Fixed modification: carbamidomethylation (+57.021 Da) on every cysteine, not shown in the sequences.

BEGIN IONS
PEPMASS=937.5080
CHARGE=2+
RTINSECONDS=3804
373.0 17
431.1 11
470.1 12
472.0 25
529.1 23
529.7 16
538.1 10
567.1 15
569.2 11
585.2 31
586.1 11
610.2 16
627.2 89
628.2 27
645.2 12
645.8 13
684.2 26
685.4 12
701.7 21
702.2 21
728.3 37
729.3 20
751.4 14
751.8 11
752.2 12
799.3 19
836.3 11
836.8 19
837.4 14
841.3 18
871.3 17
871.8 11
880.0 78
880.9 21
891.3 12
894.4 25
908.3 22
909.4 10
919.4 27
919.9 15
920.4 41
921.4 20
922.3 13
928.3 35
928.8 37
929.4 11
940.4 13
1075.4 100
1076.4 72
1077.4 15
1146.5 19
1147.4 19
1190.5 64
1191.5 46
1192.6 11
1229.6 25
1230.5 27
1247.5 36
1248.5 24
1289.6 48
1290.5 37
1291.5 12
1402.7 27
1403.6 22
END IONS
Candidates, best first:
1. DSGLVIVDHPLTPVQQR: firm, 99%
Formula: C82H136N24O26; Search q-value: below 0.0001; Precursor neutral mass: 1873.001 Da; Residues whose order the peaks leave open: S2-L4, H9-P10, P13-V14, Q15-R17
Identified fragments: 431.1: y3 | 627.2: y5 | 728.3: y6 | 841.3: y7 | 1075.4: y9 | 1190.5: y10 | 1289.6: y11 | 645.2: y11²⁺ | 1402.7: y12 | 751.4: y13²⁺ | 880.0: y16²⁺ | 373.0: b4 | 472.0: b5 | 585.2: b6 | 684.2: b7 | 799.3: b8 | 1146.5: b11 | 1247.5: b12 | 610.2: y5-NH3 | 567.1: b6-H2O | 1229.6: b12-H2O | 928.8: precursor-H2O²⁺ | 586.1: b6+i | 628.2: y5+i | 685.4: b7+i | 729.3: y6+i | 1076.4: y9+i | 1191.5: y10+i | 1248.5: b12+i | 1290.5: y11+i | 1403.6: y12+i

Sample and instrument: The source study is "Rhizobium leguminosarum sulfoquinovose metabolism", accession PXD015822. Sample: Rhizobium cf. leguminosarum. Conditions of this sample: material: whole cell lysate; treatment: sulfoquinovose. Proteolysis: trypsin. Measured on LTQ Orbitrap Elite (CID). Low-resolution MS/MS; allow 0.5 m/z on fragment masses.